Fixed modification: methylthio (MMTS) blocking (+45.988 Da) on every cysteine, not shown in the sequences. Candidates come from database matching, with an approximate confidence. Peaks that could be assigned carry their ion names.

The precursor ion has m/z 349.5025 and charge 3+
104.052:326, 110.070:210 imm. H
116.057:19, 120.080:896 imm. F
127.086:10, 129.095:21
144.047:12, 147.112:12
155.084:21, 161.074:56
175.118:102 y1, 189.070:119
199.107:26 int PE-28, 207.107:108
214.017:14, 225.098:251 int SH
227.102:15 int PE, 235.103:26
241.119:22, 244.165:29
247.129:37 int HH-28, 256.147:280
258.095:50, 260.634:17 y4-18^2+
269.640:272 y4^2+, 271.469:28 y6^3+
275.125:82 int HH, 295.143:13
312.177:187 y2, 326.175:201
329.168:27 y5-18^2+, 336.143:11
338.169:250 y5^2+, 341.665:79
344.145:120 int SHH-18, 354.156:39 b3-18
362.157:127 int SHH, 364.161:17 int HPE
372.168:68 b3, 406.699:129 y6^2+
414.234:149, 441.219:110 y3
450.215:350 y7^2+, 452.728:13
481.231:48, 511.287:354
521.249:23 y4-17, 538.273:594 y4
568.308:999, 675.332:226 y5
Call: FSHHPEHR
Probability: 99%
Modifications: none
Calculated monoisotopic mass: 1045.4842 Da
Share of listed intensity explained: 58%
Protein's organism: Heligmosomoides polygyrus
Cleavage: one end was not made by the enzyme

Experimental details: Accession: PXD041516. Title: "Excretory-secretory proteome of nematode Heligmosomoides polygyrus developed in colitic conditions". Source species: Heligmosomoides polygyrus bakeri. Recorded for this sample: material: excretory-secretory products; time: L4 stage (6 days post infection). The digestion used trypsin. Mass spectrometer: LTQ Orbitrap Elite.